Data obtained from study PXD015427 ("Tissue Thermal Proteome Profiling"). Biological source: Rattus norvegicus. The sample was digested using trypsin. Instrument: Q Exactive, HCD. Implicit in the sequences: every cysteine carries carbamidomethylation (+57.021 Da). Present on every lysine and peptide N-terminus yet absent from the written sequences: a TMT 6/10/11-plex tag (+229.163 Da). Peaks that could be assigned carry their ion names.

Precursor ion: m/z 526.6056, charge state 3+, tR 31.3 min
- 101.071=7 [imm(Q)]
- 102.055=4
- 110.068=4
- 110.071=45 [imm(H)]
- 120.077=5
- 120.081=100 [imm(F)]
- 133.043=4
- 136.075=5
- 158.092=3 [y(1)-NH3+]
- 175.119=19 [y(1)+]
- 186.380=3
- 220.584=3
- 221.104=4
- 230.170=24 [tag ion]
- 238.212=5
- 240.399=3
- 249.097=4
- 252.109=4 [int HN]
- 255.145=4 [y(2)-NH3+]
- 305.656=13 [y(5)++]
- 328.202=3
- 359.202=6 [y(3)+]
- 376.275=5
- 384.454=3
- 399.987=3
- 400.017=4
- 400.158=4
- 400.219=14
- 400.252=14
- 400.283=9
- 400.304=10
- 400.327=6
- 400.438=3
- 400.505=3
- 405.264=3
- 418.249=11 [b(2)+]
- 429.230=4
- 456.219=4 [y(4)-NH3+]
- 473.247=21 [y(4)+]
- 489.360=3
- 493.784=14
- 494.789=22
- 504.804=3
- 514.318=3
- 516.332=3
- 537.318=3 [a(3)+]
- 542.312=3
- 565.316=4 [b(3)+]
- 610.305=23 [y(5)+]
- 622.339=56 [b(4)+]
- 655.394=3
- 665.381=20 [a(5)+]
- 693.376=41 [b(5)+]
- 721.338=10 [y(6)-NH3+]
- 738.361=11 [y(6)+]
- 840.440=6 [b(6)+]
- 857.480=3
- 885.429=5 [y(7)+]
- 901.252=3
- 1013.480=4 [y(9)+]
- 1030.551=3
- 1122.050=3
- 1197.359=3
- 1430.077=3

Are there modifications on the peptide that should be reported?
No modifications to list.

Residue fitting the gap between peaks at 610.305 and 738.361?
Measured gap 128.056 versus residue mass 128.059: a match to glutamine (Q).

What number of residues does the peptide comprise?
A total of 12 residues.

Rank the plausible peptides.
STFGAFQHNSPR, probability 99%